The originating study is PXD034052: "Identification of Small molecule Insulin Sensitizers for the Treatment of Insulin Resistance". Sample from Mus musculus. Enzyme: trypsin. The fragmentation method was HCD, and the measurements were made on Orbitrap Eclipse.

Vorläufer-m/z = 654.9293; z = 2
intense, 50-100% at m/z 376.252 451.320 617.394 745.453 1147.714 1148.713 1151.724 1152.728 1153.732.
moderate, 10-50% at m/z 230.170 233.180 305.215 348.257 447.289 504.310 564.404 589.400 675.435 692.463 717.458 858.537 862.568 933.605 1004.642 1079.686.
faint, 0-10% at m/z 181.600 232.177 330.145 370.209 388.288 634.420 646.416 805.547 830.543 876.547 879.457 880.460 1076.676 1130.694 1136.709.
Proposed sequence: [+304.2071]-AAGLQIK[+304.2071]
Estimated confidence: confident, 99%
Close rivals: n/a
Modifications: a TMTpro tag on the N-terminus and a TMTpro tag on K7; Formula: C47[13C]14H107N11[15N]4O15; Precursor error: +1.4 ppm; Intensity explained: 57%; Backbone bonds with an ion: 6 of 6; Residues whose order the peaks leave open: none
Peak identities: 451.320 -> y1 +K[+304.2071], 564.404 -> y2 +I, 692.463 -> y3 +Q, 805.547 -> y4 +L, 862.568 -> y5 +G, 933.605 -> y6 +A, 376.252 -> b1 +[+304.2071]-A, 447.289 -> b2 +A, 504.310 -> b3 +G, 617.394 -> b4 +L, 745.453 -> b5 +Q, 858.537 -> b6 +I, 675.435 -> y3-NH3, 348.257 -> a1, 589.400 -> a4, 717.458 -> a5, 830.543 -> a6, 646.416 -> precursor-NH3^2, 370.209 -> AGLQ internal, 305.215 -> tag ion